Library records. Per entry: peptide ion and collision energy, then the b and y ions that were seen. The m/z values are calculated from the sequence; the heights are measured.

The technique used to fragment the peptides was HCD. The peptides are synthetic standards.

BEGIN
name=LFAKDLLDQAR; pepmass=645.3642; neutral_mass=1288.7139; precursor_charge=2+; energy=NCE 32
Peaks
• 175.119 — 11.8 y1
• 246.156 — 4.1 y2
• 261.160 — 55.3 b2
• 332.197 — 11.2 b3
• 374.215 — 40.2 y3
• 458.761 — 0.3 b8++
• 460.292 — 2.6 b4
• 479.769 — 41.1 y8++
• 489.242 — 26.3 y4
• 515.288 — 49.4 y9++
• 522.790 — 0.2 b9++
• 558.308 — 1.2 b10++
• 575.319 — 13.3 b5
• 588.822 — 41.7 y10++
• 602.326 — 34.1 y5
• 688.403 — 5.8 b6
• 715.410 — 43.8 y6
• 801.487 — 2.7 b7
• 830.437 — 100.0 y7
• 916.514 — 3.3 b8
• 958.532 — 28.4 y8
• 1029.569 — 47.2 y9
• 1044.572 — 0.6 b9
• 1115.609 — 0.8 b10
• 1176.637 — 3.7 y10
END

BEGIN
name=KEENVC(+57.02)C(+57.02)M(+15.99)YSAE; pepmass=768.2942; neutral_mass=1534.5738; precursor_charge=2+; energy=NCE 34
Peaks
• 148.060 — 100.0 y1
• 219.098 — 79.4 y2
• 258.145 — 8.5 b2
• 306.130 — 15.2 y3
• 380.668 — 7.7 b6++
• 387.187 — 12.7 b3
• 460.684 — 5.9 b7++
• 469.193 — 5.6 y4
• 501.230 — 13.7 b4
• 534.201 — 8.3 b8++
• 600.299 — 52.1 b5
• 615.733 — 1.9 b9++
• 616.228 — 3.8 y5
• 659.249 — 6.2 b10++
• 760.329 — 28.9 b6
• 776.259 — 1.6 y6
• 920.360 — 20.8 b7
• 1067.396 — 23.2 b8
• 1230.459 — 4.8 b9
• 1317.491 — 2.6 b10
END

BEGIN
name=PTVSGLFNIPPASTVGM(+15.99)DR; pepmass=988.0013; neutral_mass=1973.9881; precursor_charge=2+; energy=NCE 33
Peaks
• 175.119 — 7.4 y1
• 199.108 — 8.9 b2
• 298.176 — 5.9 b3
• 385.208 — 4.7 b4
• 442.230 — 4.9 b5
• 494.203 — 1.7 y4
• 523.750 — 5.3 y10++
• 555.314 — 10.2 b6
• 702.382 — 6.6 b7
• 816.425 — 17.9 b8
• 929.509 — 14.0 b9
• 949.441 — 7.5 y9
• 1046.494 — 100.0 y10
• 1159.578 — 9.4 y11
• 1273.620 — 8.8 y12
• 1420.689 — 5.5 y13
• 1590.794 — 1.6 y15
END

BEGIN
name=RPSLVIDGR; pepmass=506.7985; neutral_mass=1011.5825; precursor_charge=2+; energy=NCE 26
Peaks
• 232.140 — 100.0 y2
• 347.167 — 1.5 y3
• 428.748 — 2.2 y8++
• 553.346 — 2.1 b5
• 666.430 — 4.4 b6
• 781.457 — 93.5 b7
• 838.478 — 1.5 b8
• 856.489 — 15.4 y8
END

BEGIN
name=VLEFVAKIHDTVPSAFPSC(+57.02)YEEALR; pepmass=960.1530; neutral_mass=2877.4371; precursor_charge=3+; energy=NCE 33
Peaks
• 175.119 — 8.6 y1
• 213.160 — 33.6 b2
• 288.203 — 1.5 y2
• 342.202 — 22.8 b3
• 359.240 — 6.4 y3
• 488.283 — 6.2 y4
• 489.271 — 12.8 b4
• 519.311 — 1.6 b9++
• 562.756 — 25.5 y9++
• 576.824 — 8.0 b10++
• 588.339 — 7.2 b5
• 617.325 — 4.2 y5
• 627.348 — 10.5 b11++
• 636.290 — 7.8 y10++
• 659.376 — 5.5 b6
• 676.882 — 4.2 b12++
• 763.851 — 9.2 y13++
• 780.389 — 7.9 y6
• 787.471 — 1.7 b7
• 804.443 — 2.5 b15++
• 900.555 — 6.2 b8
• 940.419 — 10.3 y7
• 1027.451 — 19.5 y8
• 1037.614 — 1.9 b9
• 1124.504 — 100.0 y9
• 1152.641 — 2.7 b10
• 1195.594 — 1.9 y21++
• 1253.689 — 4.7 b11
• 1269.128 — 2.2 y22++
• 1271.573 — 17.6 y10
• 1333.650 — 2.5 y23++
• 1342.610 — 7.6 y11
• 1352.757 — 17.5 b12
• 1429.642 — 8.6 y12
• 1526.694 — 45.9 y13
• 1726.811 — 2.0 y15
• 1754.948 — 1.6 b16
END